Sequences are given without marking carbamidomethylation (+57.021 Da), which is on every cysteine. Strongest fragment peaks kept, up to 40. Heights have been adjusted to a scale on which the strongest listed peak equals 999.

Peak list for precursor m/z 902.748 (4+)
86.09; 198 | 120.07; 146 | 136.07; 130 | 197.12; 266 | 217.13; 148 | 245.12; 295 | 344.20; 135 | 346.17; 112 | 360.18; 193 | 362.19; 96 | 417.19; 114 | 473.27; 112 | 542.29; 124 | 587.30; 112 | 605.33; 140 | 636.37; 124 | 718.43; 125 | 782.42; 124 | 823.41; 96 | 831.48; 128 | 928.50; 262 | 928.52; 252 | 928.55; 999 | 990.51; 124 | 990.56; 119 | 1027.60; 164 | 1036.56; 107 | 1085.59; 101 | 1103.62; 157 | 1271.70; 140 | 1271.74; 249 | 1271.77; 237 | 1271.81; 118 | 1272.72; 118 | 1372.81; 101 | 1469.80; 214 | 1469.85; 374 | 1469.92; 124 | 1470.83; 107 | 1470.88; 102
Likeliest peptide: LAATTFISQGIPVYLFSDITPTPFVPFTVSHLK, 90%
Molecular formula: C174H263N37O46
Intensity explained: 25%
Cleavages seen: 9 of 32
Species: Homo sapiens
Measured neutral mass: 3606.963 Da
Order taken from the database: L1-F6, S8-G10, P12-T20, P21-T22, P23-F24, F27-K33
Peak annotations: internal PFV = 344.20, b6 = 605.33, y11++ = 636.37, b7 = 718.43, y7 = 831.48, y8 = 928.52, b10 = 990.51, y9 = 1027.60, b11-H2O = 1085.59, b11 = 1103.62, y11 = 1271.70, y13 = 1469.80

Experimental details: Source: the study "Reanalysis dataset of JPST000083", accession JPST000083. The biological source of the sample is Homo sapiens. The sample: strain: 414C2 induced pluripotent stem cell line; material: cells. The protease used was trypsin. Spectrometer: TripleTOF 5600.